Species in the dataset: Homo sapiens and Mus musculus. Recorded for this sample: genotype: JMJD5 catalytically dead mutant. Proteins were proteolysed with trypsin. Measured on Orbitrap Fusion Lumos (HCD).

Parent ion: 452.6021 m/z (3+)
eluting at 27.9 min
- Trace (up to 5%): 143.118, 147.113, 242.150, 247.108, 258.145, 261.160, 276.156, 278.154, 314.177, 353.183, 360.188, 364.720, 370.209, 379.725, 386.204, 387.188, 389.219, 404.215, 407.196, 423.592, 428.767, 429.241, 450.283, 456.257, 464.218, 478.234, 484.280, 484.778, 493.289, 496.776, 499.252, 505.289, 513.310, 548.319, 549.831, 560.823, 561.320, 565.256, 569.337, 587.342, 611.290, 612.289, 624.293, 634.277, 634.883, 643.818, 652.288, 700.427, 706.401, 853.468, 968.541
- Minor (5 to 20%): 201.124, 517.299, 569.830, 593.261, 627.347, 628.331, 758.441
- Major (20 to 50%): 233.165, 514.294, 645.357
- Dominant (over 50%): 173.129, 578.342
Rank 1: SLGIERIHFRK
Probability: 0.99
Elemental formula: C61H102N20O15
Calculated mass: 1354.7834 Da
Explained intensity: 50%
Bonds covered: 9 of 10
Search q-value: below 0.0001
Precursor neutral mass: 1354.784 Da
Stretches of unproven order: F9-R10
Explained peaks:
y1 147.11
a2 173.13
b2 201.12
b3 258.15
y10(3+) 423.59
y6(2+) 428.77
y3 450.28
internal GIER 456.26
y7-H2O(2+) 484.28
y7-NH3(2+) 484.78
y7(2+) 493.29
y8(2+) 549.83
y9-H2O(2+) 569.34
y9-NH3(2+) 569.83
y9(2+) 578.34
y4 587.34
y10(2+) 634.88
y5 700.43
y7-NH3 968.54